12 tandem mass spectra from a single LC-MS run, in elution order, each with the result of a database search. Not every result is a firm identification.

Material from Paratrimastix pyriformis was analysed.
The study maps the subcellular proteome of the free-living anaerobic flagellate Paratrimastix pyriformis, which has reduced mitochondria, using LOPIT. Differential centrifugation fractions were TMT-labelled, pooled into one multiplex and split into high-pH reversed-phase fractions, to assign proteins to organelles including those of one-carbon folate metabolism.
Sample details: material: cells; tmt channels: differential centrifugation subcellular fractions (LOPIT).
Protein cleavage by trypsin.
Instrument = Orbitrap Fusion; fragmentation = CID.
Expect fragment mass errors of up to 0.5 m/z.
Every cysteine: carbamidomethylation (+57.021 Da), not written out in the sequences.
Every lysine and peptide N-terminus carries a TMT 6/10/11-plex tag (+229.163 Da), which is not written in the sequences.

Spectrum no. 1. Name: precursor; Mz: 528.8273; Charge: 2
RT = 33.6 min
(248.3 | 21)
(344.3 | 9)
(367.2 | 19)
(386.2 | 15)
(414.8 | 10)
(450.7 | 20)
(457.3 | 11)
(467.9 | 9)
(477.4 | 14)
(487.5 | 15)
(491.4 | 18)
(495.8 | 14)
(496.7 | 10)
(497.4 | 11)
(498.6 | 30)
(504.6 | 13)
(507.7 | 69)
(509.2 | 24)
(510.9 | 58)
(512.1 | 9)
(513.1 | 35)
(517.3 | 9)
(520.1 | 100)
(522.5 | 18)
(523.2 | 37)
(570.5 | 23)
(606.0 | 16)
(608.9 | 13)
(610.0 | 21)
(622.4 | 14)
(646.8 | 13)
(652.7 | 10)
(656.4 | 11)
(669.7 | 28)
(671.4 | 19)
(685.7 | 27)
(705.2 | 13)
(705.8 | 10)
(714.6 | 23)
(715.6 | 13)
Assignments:
parent-H2O^2 520.1
b3 570.5
y6 or b4 671.4
y3 or b1 386.2
b2 457.3
Proposed peptide: RALTNPR
Confidence: 35%
Other possibilities: anything else [65%]

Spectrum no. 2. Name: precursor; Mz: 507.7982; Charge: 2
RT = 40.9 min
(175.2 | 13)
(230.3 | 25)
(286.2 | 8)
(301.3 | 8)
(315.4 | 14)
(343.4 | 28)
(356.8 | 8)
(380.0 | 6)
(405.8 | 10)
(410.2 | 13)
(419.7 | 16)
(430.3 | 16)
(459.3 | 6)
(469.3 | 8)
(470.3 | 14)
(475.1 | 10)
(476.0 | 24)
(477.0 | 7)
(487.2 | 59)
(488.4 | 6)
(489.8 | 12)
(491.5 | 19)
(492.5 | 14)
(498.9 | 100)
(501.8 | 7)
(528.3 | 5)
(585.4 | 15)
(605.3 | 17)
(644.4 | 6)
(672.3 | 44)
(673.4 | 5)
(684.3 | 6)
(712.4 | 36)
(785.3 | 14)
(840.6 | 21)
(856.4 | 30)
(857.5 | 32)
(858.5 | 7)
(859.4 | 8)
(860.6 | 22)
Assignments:
parent-H2O^2 498.9
b3 487.2
y6 672.3
b5 712.4
b1 343.4
b6 840.6
b2 430.3
y5 585.4
a1 315.4
y1 175.2
y2-NH3 286.2
b3-H2O 469.3
a3 459.3
y6 M+1 673.4
y4 528.3
Proposed peptide: LSGPQQR
Confidence: 85%
Other possibilities: anything else [15%]
Elemental formula: C40[13C]4H76N13[15N]O13 | Error: -0.2 ppm | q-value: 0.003 | Protein match: ABC transporter H family member 2 (PAPYR_7262, A0ABQ8UHH4) | Order taken from the database: P4-Q5

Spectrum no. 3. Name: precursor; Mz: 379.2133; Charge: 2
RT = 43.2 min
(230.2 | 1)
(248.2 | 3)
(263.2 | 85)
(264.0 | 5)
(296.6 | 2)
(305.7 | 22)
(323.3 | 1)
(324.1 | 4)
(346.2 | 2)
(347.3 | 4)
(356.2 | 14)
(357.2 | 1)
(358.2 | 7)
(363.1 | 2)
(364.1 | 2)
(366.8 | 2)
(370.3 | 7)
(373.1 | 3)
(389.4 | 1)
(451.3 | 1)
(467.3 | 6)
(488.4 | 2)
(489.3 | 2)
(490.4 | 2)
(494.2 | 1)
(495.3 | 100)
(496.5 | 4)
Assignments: no assignments
Proposed peptide: none found

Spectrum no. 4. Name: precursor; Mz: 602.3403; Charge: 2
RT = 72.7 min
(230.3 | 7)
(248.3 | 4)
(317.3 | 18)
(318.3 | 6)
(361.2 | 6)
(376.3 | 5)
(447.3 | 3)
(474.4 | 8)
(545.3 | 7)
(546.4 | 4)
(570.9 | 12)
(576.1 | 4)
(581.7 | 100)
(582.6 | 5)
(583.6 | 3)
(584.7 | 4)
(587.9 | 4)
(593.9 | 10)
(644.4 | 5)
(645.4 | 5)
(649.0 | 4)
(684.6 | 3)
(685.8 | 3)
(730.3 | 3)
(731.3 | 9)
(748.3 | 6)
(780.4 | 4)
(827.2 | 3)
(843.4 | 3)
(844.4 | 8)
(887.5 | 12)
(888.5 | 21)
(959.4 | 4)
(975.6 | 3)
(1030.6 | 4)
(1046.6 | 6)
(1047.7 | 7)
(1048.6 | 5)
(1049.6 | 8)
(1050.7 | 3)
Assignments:
y3 317.3
b6 887.5
b2 474.4
b3 545.3
b1 361.2
b4 644.4
y7 730.3
y8 843.4
Proposed peptide: MIAVQDAAR
Confidence: 75%
Other possibilities: anything else [25%]

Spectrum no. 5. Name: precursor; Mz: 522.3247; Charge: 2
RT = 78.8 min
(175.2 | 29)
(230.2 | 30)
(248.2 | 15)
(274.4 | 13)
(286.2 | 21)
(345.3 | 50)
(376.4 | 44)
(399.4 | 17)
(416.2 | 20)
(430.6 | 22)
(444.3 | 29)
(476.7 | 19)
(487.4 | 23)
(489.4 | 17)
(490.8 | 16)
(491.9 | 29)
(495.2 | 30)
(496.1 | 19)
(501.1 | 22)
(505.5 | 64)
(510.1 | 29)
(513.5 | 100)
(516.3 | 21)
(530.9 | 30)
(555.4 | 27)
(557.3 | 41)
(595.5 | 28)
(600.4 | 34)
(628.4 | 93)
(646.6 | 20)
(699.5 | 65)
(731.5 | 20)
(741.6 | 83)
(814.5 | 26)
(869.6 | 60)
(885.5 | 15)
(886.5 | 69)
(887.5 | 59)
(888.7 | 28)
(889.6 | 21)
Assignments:
parent-H2O^2 513.5
b4 628.4
y7 699.5
b7 869.6
y3 345.3
y6 600.4
y1 175.2
b2 444.3
a3 487.4
y4 or a2 416.2
Proposed peptide: DVALAGLR
Confidence: 55%
Other possibilities: anything else [45%]

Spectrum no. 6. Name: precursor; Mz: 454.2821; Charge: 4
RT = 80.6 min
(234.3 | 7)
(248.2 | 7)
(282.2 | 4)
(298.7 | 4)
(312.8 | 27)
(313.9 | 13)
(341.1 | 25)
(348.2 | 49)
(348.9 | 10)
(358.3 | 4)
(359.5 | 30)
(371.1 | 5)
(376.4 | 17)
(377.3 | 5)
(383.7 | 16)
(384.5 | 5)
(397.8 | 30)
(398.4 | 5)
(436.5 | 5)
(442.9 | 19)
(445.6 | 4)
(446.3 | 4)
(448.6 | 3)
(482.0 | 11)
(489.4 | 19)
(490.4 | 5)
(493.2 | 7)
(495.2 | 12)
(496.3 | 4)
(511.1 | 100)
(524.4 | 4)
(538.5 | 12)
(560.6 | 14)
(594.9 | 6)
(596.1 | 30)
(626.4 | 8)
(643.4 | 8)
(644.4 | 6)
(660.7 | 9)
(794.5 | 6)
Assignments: no assignments
Proposed peptide: no confident match

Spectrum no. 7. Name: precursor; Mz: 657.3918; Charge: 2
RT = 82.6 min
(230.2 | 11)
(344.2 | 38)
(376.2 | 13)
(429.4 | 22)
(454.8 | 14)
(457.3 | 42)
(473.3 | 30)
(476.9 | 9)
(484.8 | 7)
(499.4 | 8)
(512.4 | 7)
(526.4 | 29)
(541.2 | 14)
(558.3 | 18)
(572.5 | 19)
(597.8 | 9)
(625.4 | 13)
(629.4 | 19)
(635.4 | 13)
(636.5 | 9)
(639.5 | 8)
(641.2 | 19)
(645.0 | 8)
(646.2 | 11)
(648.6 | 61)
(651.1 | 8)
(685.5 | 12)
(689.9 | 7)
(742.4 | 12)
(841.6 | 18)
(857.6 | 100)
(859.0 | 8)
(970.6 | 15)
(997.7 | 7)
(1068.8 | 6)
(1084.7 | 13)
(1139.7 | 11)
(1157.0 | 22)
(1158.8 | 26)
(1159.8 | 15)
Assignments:
parent-H2O^2 648.6
a2 344.2
y5 473.3
b4 or y6 572.5
b7 841.6
y4 376.2
b5-H2O 625.4
y8 742.4
b11 1139.7
Proposed peptide: AASIAVVPGSGR
Confidence: 45%
Other possibilities: anything else [55%]

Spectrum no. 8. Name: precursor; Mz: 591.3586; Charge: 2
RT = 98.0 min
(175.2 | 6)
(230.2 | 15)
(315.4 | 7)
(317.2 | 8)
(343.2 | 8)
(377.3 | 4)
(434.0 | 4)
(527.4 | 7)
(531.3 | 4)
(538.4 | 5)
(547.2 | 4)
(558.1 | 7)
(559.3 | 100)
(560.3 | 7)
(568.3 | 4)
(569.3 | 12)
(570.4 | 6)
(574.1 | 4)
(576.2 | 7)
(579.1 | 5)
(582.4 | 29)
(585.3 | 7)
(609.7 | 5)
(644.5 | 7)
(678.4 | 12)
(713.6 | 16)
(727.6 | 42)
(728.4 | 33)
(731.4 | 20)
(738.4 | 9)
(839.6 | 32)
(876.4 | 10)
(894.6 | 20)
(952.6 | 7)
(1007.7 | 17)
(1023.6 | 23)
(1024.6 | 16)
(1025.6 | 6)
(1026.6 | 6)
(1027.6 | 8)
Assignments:
y7 839.6
parent-H2O^2 582.4
b6 894.6
b5 731.4
b7 1007.7
b5-H2O 713.6
b6-H2O 876.4
y6 738.4
b1 343.2
y5-H2O^2 317.2
b4 644.5
a1 315.4
y1 175.2
y4 538.4
b3 531.3
Proposed peptide: ITSLSYLR
Confidence: 95%
Elemental formula: C51[13C]4H93N12[15N]O15 | Error: +0.7 ppm | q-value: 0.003 | Protein match: Uncharacterized protein (PAPYR_10339, A0ABQ8UDB9) | Order taken from the database: none

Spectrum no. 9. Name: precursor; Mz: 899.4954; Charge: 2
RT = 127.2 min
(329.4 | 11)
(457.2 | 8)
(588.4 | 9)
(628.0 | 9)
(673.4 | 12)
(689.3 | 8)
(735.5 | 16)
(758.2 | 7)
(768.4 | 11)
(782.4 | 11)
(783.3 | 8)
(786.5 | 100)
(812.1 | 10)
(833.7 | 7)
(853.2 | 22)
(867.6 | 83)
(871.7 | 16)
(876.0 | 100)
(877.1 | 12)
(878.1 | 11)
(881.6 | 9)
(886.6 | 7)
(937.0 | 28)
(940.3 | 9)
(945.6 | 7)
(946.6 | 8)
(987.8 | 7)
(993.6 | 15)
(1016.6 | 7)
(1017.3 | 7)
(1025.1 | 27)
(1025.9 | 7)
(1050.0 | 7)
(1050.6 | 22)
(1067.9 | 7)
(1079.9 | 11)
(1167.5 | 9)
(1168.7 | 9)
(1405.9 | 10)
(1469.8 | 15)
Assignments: no assignments
Proposed peptide: no peptide assigned

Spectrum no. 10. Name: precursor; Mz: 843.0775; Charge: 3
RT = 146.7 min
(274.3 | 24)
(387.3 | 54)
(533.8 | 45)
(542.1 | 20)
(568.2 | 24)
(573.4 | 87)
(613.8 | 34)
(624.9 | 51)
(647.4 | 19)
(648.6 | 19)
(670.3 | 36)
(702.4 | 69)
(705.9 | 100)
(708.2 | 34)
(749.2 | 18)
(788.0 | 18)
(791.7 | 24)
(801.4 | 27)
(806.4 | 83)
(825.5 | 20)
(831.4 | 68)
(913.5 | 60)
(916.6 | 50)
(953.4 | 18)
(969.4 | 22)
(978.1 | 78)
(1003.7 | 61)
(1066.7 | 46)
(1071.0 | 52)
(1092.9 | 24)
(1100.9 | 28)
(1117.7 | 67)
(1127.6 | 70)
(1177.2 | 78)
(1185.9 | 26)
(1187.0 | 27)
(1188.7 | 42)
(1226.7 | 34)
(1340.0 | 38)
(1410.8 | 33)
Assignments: no assignments
Proposed peptide: no confident match

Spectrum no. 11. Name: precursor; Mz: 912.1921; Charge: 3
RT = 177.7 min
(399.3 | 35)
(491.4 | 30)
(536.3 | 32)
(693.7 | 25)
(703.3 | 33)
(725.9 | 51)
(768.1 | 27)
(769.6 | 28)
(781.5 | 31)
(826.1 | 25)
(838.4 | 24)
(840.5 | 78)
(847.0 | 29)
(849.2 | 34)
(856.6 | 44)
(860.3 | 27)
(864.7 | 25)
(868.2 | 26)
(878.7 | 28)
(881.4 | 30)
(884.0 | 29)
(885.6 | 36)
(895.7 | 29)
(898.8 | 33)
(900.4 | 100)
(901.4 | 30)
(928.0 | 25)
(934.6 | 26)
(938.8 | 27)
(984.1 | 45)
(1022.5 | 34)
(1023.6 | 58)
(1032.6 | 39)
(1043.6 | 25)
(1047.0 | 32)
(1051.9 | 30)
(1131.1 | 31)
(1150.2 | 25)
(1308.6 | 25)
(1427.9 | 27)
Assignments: no assignments
Proposed peptide: no peptide assigned

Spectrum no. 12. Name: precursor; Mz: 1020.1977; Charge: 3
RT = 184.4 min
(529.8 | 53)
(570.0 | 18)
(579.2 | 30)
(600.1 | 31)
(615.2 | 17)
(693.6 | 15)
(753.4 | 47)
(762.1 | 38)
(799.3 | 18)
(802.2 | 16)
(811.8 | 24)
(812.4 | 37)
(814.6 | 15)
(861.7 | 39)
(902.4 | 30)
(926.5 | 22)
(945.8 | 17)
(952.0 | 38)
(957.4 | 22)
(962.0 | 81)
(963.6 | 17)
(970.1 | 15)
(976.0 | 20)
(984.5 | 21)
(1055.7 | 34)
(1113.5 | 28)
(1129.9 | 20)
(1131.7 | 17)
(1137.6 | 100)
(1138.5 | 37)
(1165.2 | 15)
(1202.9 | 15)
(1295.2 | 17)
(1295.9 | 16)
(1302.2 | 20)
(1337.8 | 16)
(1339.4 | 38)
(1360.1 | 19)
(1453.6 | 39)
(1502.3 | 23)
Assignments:
y9 1137.6
b17^2 962.0
b13-H2O^2 753.4
b15^2 861.7
b13^2 762.1
b14^2 812.4
y9 M+1 1138.5
y4 600.1
b9 1113.5
a7 957.4
y6 or b5 799.3
y11 1337.8
Proposed peptide: DLPEDEGGAPVTLVVEAPQLAQFFMR
Confidence: 60%
Other possibilities: anything else [40%]